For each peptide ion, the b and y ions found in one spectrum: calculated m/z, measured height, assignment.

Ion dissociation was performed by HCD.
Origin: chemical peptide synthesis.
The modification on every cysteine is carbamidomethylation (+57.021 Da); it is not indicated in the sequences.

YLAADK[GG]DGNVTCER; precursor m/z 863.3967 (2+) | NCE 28
(175.1190;0.14) (y1)
(277.1547;0.69) (b2)
(304.1616;0.11) (y2)
(348.1918;0.44) (b3)
(419.2289;0.08) (b4)
(464.1922;0.28) (y3)
(534.2559;0.12) (b5)
(565.2399;0.64) (y4)
(596.7724;0.16) (y9^2)
(654.2859;0.19) (y10^2)
(664.3083;0.29) (y5)
(689.8044;0.50) (y11^2)
(725.3230;1.00) (y12^2)
(776.3937;0.17) (b6)
(778.3512;0.12) (y6)
(781.8650;0.24) (y13^2)
(835.3727;0.77) (y7)
(891.4207;0.19) (b7)
(948.4421;0.04) (b8)
(950.3996;0.80) (y8)
(1062.4851;0.04) (b9)
(1161.5535;0.15) (b10)
(1192.5375;0.38) (y9)
(1262.6012;0.04) (b11)
(1307.5645;0.64) (y10)
(1378.6016;0.45) (y11)
(1449.6387;0.38) (y12)

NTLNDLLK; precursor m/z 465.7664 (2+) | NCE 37
(147.1128;1.00) (y1)
(216.0979;0.37) (b2)
(260.1969;0.87) (y2)
(329.1819;0.06) (b3)
(358.2211;0.01) (y6^2)
(373.2809;0.45) (y3)
(488.3079;0.31) (y4)
(602.3508;0.80) (y5)
(715.4349;0.42) (y6)
(816.4825;0.06) (y7)

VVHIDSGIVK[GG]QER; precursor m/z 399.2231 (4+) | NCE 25
(175.1190;0.18) (y1)
(199.1441;0.04) (b2)
(282.6606;0.18) (b5^2)
(304.1616;0.33) (y2)
(326.1767;0.04) (b6^2)
(336.2030;0.26) (b3)
(337.6826;0.32) (y4^2)
(354.6874;0.05) (b7^2)
(387.2169;0.66) (y5^2)
(388.2242;0.05) (b10^3)
(432.2201;1.00) (y3)
(443.7589;0.07) (y6^2)
(449.2871;0.07) (b4)
(465.9161;0.07) (y11^3)
(472.2696;0.07) (y7^2)
(473.9245;0.04) (b12^3)
(498.9390;0.30) (y12^3)
(515.7856;0.07) (y8^2)
(564.3140;0.17) (b5)
(629.8411;0.04) (y10^2)
(651.3461;0.06) (b6)
(674.3580;0.58) (y4)
(708.3675;0.66) (b7)
(710.3832;0.05) (b12^2)
(773.4265;0.30) (y5)
(821.4516;0.38) (b8)
(920.5200;0.05) (b9)
(943.5320;0.03) (y7)

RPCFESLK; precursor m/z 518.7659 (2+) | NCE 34
(147.1128;0.78) (y1)
(254.1611;0.12) (b2)
(260.1969;0.17) (y2)
(345.6550;0.04) (b5^2)
(347.2289;0.15) (y3)
(389.1711;0.06) (b6^2)
(414.1918;0.10) (b3)
(440.7153;0.01) (y7^2)
(476.2715;0.01) (y4)
(561.2602;0.16) (b4)
(690.3028;0.57) (b5)
(777.3348;1.00) (b6)
(783.3705;0.03) (y6)
(880.4233;0.08) (y7)
(890.4189;0.47) (b7)

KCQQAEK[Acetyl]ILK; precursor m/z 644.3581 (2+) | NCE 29
(147.1128;0.58) (y1)
(260.1969;0.61) (y2)
(289.1329;0.15) (b2)
(373.2809;0.15) (y3)
(458.2213;0.37) (b7^2)
(543.3865;0.24) (y4)
(545.2501;0.05) (b4)
(571.3054;0.08) (b9^2)
(580.3106;0.42) (y9^2)
(672.4291;0.08) (y5)
(743.4662;0.39) (y6)
(745.3298;0.23) (b6)
(871.5247;0.35) (y7)
(915.4353;0.47) (b7)
(999.5833;0.37) (y8)
(1028.5193;0.55) (b8)
(1141.6034;0.39) (b9)
(1159.6140;1.00) (y9)

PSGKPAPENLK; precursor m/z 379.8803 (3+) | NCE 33
(147.1128;0.28) (y1)
(185.0921;0.13) (b2)
(185.6079;0.03) (b4^2)
(234.1343;0.06) (b5^2)
(242.1135;0.07) (b3)
(260.1969;0.08) (y2)
(269.6528;0.04) (b6^2)
(300.6712;0.24) (y5^2)
(370.2085;0.23) (b4)
(374.2398;0.23) (y3)
(382.7005;0.04) (b8^2)
(384.7162;0.07) (y7^2)
(439.7220;0.03) (b9^2)
(448.7636;0.03) (y8^2)
(467.2613;0.04) (b5)
(503.2824;0.14) (y4)
(520.7904;0.04) (y10^2)
(538.2984;0.05) (b6)
(600.3351;1.00) (y5)
(671.3723;0.18) (y6)
(764.3937;0.03) (b8)
(768.4250;0.66) (y7)
(878.4366;0.03) (b9)

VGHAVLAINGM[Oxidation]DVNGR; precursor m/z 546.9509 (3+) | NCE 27
(175.1190;0.12) (y1)
(232.1404;0.12) (y2)
(294.1561;0.05) (b3)
(324.6950;0.02) (b7^2)
(346.1833;0.35) (y3)
(354.1607;0.05) (y6^2)
(365.1932;0.12) (b4)
(439.6929;0.12) (y8^2)
(445.2518;0.23) (y4)
(464.2616;0.14) (b5)
(466.7693;0.14) (b10^2)
(560.2787;0.70) (y5)
(577.3456;0.23) (b6)
(648.3828;1.00) (b7)
(707.3141;0.14) (y6)
(761.4669;0.28) (b8)
(764.3356;0.30) (y7)
(875.5098;0.07) (b9)
(878.3785;0.40) (y8)

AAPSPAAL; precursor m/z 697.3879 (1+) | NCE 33
(143.0815;0.02) (b2)
(203.1390;0.05) (y2)
(240.1343;0.31) (b3)
(274.1761;0.03) (y3)
(327.1663;0.08) (b4)
(371.2289;1.00) (y4)
(424.2191;0.23) (b5)
(458.2609;0.08) (y5)
(495.2562;0.08) (b6)
(555.3137;0.45) (y6)
(566.2933;0.07) (b7)
(626.3508;0.03) (y7)

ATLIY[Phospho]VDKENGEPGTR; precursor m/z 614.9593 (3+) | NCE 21
(173.0921;0.17) (b2)
(175.1190;0.01) (y1)
(215.6241;0.03) (y4^2)
(286.1761;0.11) (b3)
(365.6776;0.03) (y7^2)
(399.2602;0.13) (b4)
(430.2408;0.39) (y4)
(492.7437;0.06) (b8^2)
(494.2463;0.06) (y9^2)
(551.7598;0.03) (y10^2)
(557.2650;0.07) (b9^2)
(559.2834;0.01) (y5)
(601.2940;0.15) (y11^2)
(616.3049;0.11) (y6)
(642.2899;0.07) (b5)
(642.7972;0.03) (b11^2)
(707.3185;0.14) (b12^2)
(722.8088;1.00) (y12^2)
(730.3478;0.07) (y7)
(779.3509;0.89) (y13^2)
(835.8929;0.66) (y14^2)
(856.3852;0.03) (b7)
(859.3904;0.03) (y8)
(984.4802;0.03) (b8)
(1113.5228;0.03) (b9)

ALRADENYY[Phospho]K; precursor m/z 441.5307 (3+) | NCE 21
(147.1128;0.08) (y1)
(171.1184;0.03) (b3^2)
(185.1284;0.15) (b2)
(264.1505;0.20) (b5^2)
(277.1065;0.18) (y3^2)
(328.6718;0.24) (b6^2)
(334.1280;0.17) (y4^2)
(341.2296;0.11) (b3)
(385.6932;0.27) (b7^2)
(390.1425;0.87) (y2)
(398.6493;0.02) (y5^2)
(412.2667;0.06) (b4)
(467.2249;0.05) (b8^2)
(527.2936;0.40) (b5)
(553.2058;1.00) (y3)
(569.7319;0.68) (y8^2)
(588.7397;0.01) (b9^2)
(626.2739;0.33) (y9^2)
(656.3362;0.54) (b6)
(667.2487;0.46) (y4)
(770.3792;0.42) (b7)
(796.2913;0.04) (y5)
(933.4424;0.01) (b8)

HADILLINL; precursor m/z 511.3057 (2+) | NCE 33
(132.1019;0.15) (y1)
(209.1033;0.09) (b2)
(246.1448;0.28) (y2)
(275.6528;0.03) (b5^2)
(324.1302;0.18) (b3)
(437.2143;0.34) (b4)
(550.2984;0.92) (b5)
(663.3824;1.00) (b6)
(776.4665;0.14) (b7)
(890.5094;0.03) (b8)